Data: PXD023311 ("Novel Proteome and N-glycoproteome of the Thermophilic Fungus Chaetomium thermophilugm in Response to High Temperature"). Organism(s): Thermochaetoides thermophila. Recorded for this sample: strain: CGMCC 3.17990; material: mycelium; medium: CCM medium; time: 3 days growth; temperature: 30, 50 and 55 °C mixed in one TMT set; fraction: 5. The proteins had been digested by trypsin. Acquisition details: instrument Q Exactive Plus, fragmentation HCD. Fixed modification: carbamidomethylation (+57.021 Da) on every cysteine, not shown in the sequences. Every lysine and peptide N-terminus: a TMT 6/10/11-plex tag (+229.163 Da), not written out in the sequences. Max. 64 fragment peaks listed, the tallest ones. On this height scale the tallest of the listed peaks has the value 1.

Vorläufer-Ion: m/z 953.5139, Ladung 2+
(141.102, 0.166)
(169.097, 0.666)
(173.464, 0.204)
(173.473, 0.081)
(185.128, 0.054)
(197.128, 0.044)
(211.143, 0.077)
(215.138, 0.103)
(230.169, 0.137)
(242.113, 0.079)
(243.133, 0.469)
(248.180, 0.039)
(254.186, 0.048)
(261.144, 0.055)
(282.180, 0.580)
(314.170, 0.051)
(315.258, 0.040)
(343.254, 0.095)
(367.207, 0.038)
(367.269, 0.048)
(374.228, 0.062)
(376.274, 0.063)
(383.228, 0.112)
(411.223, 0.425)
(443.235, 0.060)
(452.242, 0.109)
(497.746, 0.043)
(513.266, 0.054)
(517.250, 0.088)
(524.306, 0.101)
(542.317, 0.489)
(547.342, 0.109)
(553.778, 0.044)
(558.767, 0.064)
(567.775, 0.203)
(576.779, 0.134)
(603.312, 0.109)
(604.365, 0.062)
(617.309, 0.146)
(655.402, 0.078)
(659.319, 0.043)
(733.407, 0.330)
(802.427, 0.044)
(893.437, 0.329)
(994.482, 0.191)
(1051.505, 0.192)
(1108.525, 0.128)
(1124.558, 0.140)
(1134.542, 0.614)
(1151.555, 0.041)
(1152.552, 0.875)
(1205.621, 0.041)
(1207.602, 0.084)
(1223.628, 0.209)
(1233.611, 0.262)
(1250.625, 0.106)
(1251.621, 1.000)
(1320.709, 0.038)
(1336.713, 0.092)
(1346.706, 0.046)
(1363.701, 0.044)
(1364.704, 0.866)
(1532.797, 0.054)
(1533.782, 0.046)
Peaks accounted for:
ion	m/z
y2	261.144
y3	374.228
y5	542.317
y6	655.402
b1	343.254
b3	547.342
b4	604.365
b5	733.407
b6	893.437
b7	994.482
b8	1051.505
b9	1152.552
b10	1251.621
b11	1364.704
b13	1532.797
y2-H2O	243.133
y5-H2O	524.306
b9-H2O	1134.542
b10-H2O	1233.611
b11-H2O	1346.706
a1	315.258
a9	1124.558
a10	1223.628
a11	1336.713
int PA-CO	141.102
int PA	169.097
int AL	185.128
int LP	211.143
int LPA	282.180
int ALE	314.170
int PALE	411.223
whole tag	230.169
ID: IGFGECTGTVLPALEL (almost certain)
Modified residues: only the fixed ones | Chemical formula: C83[13C]4H141N18[15N]O26S | Calculated monoisotopic mass: 1905.0120 Da | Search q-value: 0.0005 | Organism: Chaetomium thermophilum | Neutral mass: 1905.013 Da | Residues whose order the peaks leave open: G2-F3, P12-A13, E15-L16